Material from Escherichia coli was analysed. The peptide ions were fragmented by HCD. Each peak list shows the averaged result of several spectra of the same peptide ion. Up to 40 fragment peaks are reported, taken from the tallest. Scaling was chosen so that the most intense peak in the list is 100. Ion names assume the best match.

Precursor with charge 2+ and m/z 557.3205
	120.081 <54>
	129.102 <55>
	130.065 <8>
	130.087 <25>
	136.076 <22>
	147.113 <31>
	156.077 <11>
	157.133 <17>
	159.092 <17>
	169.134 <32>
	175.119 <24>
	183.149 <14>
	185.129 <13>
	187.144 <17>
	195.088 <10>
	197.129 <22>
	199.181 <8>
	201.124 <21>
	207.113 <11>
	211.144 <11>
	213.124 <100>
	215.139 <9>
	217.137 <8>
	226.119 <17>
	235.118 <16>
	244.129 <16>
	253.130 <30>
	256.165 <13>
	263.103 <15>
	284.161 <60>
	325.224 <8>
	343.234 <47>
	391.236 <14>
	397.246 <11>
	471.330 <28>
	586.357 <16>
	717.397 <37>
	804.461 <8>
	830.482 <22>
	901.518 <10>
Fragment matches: 129.10 y1-H2O, 130.09 y1-NH3, 147.11 y1, 169.13 int(PV-CO), 185.13 a2, 197.13 int(PV), 213.12 b2, 244.13 int(DK), 256.17 a3, 284.16 b3, 325.22 y3-H2O, 343.23 y3, 397.25 b4, 471.33 y4, 586.36 y5, 717.40 y6, 830.48 y7, 901.52 y8
Potential peptides:
1. [+27.9949]-IAALMDKPVK (near certain)
Molecular formula: C50H88N12O14S; Monoisotopic mass: 1112.6264 Da; Bond coverage: 7 of 9; Taxon: Escherichia coli